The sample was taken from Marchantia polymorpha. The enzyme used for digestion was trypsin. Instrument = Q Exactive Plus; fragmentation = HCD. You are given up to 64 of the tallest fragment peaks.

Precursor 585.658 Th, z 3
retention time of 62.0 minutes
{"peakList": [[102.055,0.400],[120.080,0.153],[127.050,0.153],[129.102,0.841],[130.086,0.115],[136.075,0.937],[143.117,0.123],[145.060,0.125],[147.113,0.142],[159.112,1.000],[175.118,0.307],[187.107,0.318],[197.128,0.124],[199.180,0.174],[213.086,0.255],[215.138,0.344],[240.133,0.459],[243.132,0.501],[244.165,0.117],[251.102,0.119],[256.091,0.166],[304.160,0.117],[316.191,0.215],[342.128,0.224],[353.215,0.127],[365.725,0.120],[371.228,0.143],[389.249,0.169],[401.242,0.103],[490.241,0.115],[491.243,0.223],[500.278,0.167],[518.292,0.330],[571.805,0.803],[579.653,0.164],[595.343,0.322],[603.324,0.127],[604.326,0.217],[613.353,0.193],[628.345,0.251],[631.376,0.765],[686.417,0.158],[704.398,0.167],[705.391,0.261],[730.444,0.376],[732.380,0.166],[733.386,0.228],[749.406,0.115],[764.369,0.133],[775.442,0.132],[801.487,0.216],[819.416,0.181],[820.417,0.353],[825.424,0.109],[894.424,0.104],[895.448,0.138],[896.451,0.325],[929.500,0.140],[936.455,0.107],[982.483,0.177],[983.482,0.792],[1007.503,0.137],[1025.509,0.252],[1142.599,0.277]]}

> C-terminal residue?
Lysine, i.e. K.

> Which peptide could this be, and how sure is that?
EKLEIPDEAVIENKK
Reliability: 0.99
Other contenders: none

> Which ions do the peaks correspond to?
y1+ 147.11, y3+ 389.25, y4+ 518.29, y5+ 631.38, y5++ 316.19, y6+ 730.44, y6++ 365.73, y7+ 801.49, y7++ 401.24, y10+ 1142.60, y10++ 571.81, y11++ 628.35, y13++ 749.41, b3+ 371.23, b5+ 613.35, b7+ 825.42, b9+ 1025.51, y1-H2O+ 129.10, y1-NH3+ 130.09, y4-H2O+ 500.28, b2-H2O+ 240.13, b3-H2O+ 353.22, b5-H2O+ 595.34, b8-H2O+ 936.46, b9-H2O+ 1007.50, a1+ 102.06, parent-H2O+++ 579.65, internal PD 213.09, internal LE-CO 215.14, internal LE 243.13, internal PDE 342.13

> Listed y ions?
y1, y3, y4, y5, y6, y7, y10, y11 and y13.

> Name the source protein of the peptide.
UTP--glucose-1-phosphate uridylyltransferase (AXG93_267s1180, A0A176VMI2), residues 452 to 466.